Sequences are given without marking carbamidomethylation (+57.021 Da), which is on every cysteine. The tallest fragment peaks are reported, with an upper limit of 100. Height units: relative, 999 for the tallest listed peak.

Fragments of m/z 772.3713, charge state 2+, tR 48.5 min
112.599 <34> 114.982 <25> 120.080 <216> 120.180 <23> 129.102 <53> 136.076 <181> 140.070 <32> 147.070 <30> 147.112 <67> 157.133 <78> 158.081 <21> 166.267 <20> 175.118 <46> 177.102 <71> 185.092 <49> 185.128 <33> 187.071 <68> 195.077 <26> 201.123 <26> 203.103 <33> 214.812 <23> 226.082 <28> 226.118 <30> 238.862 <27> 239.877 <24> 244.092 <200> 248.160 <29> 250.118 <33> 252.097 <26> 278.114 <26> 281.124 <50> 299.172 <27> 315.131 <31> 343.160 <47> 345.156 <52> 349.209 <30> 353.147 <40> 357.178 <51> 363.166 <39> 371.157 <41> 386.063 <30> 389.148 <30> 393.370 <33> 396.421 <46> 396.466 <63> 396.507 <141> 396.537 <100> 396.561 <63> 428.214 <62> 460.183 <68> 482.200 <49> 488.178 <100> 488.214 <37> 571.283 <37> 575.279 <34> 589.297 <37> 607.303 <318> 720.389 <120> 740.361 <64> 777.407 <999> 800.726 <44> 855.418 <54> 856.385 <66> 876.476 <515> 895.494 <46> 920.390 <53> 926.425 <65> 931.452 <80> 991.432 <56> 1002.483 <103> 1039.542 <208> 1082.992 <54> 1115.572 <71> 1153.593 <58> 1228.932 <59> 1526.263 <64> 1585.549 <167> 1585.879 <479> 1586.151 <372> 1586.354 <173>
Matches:
#1 ADGFNYVGIGNSTTK - 99%
Modified residues: none; Formula: C67H102N18O24; Mass error: -2.2 ppm; Matched intensity: 47%; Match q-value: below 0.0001; From protein: RNA helicase (G4V825); Residues: 45-59; Species: Schistosoma mansoni; Measured neutral mass: 1542.728 Da; Residues the ladder does not order: A1-D2, G10-S12
Peak annotations: 147.112 y1 +K, 248.160 y2 +T, 349.209 y3 +T, 607.303 y6 +GNS, 720.389 y7 +I, 777.407 y8 +G, 876.476 y9 +V, 1039.542 y10 +Y, 1153.593 y11 +N, 187.071 b2 +AD, 244.092 b3 +G, 129.102 y1-H2O, 589.297 y6-H2O, 226.082 b3-H2O, 488.178 b5-NH3, 185.092 internal-TT-H2O, 203.103 internal-TT, 250.118 internal-NY-CO, 278.114 internal-NY, 482.200 internal-GFNY, 120.080 F immonium, 136.076 Y immonium

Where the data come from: Sample source (organism): Schistosoma mansoni. Sample conditions: material: esophageal fragment of adult worm; time: adult, 45 days after mouse infection. Cleavage enzyme: trypsin. Recorded on Q Exactive HF.